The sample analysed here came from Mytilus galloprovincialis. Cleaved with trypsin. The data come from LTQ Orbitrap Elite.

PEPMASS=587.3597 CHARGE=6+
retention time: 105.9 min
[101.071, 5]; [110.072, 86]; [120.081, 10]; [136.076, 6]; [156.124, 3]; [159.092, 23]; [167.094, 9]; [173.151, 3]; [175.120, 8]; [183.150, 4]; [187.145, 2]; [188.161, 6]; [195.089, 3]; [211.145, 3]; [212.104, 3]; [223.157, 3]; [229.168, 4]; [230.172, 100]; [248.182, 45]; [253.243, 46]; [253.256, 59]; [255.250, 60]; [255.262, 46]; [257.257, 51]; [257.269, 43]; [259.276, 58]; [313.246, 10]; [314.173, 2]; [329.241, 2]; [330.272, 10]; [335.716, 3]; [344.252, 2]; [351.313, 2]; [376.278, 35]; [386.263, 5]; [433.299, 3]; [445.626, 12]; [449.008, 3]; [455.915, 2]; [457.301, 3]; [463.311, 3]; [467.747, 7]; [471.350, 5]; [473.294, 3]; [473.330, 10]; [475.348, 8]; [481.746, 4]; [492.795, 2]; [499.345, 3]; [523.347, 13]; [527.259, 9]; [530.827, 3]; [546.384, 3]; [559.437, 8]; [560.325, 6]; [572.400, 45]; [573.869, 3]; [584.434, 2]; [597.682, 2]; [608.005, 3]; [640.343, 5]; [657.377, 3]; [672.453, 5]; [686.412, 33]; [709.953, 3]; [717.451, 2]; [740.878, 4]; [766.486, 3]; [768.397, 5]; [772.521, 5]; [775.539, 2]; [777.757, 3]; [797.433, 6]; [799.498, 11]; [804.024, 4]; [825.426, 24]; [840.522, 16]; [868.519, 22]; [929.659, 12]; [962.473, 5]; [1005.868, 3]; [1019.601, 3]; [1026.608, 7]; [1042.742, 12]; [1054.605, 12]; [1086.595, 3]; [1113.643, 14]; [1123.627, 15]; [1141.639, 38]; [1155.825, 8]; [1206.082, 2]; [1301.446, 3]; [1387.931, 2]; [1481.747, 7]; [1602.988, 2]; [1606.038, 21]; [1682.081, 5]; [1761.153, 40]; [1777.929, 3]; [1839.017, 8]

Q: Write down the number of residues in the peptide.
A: 23 residues long.

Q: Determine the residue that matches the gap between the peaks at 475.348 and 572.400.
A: Measured gap 97.052 versus residue mass 97.053: a match to proline (P).

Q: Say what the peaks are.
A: 376.278: y1 | 475.348: y2 | 572.400: y3 | 929.659: y4 | 1042.742: y5 | 1155.825: y6 | 672.453: y8++ | 868.519: b6 | 1054.605: b7 | 1141.639: b8 | 455.915: b10+++ | 740.878: b11++ | 1123.627: b8-H2O | 1026.608: a7 | 1113.643: a8 | 560.325: internal-SDK(tmt) | 584.434: internal-ILK(tmt) | 657.377: internal-SDK(tmt)P | 101.071: immonium Q | 110.072: immonium H | 159.092: immonium W | 230.172: intact tag

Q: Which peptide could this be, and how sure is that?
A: (tmt)-RPNTGLWSHSDK(tmt)PLQSTILK(tmt)PVK(tmt) - confident, 99%

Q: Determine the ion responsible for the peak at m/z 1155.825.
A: mz=1155.825; ion=y6; description=the last 6 residues (ILKPVK), charge 1+

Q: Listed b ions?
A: b6, b7, b8, b10 and b11.

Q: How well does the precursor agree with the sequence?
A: That is an error of +6.7 ppm, since the calculated m/z is 587.3557.